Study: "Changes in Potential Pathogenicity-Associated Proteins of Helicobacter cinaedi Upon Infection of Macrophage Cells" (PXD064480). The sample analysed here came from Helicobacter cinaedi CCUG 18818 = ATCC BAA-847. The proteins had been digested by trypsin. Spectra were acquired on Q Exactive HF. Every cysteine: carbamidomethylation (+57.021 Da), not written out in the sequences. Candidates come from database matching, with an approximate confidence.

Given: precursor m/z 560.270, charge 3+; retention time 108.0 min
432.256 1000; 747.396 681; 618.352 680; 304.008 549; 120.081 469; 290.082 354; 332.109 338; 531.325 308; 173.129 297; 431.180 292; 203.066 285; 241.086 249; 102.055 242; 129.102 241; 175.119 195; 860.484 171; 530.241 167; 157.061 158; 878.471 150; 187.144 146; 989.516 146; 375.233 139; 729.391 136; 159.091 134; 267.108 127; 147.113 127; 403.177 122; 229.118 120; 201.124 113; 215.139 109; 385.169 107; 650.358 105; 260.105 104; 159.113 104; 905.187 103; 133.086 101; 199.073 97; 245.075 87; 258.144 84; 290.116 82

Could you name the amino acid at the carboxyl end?
R = arginine.

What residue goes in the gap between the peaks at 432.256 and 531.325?
Observed difference: 99.069. Matching residue: valine (V). Residue mass: 99.068.

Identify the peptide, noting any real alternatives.
SDEVVCEIESVGSLR
Chance of being right: 99%
Runners-up: none close

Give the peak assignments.
432.256 -> y4+ | 747.396 -> y7+ | 618.352 -> y6+ | 290.082 -> int(CE) | 332.109 -> b3+ | 531.325 -> y5+ | 173.129 -> int(SL-CO) | 431.180 -> b4+ | 203.066 -> b2+ | 102.055 -> imm(E) | 175.119 -> y1+ | 860.484 -> y8+ | 530.241 -> b5+ | 989.516 -> y9+ | 375.233 -> y3+ | 729.391 -> y7-H2O+ | 229.118 -> int(EV) | 201.124 -> int(SL) | 260.105 -> int(VC) | 245.075 -> int(DE) | 258.144 -> int(GSL)

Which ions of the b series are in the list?
b2, b3, b4 and b5.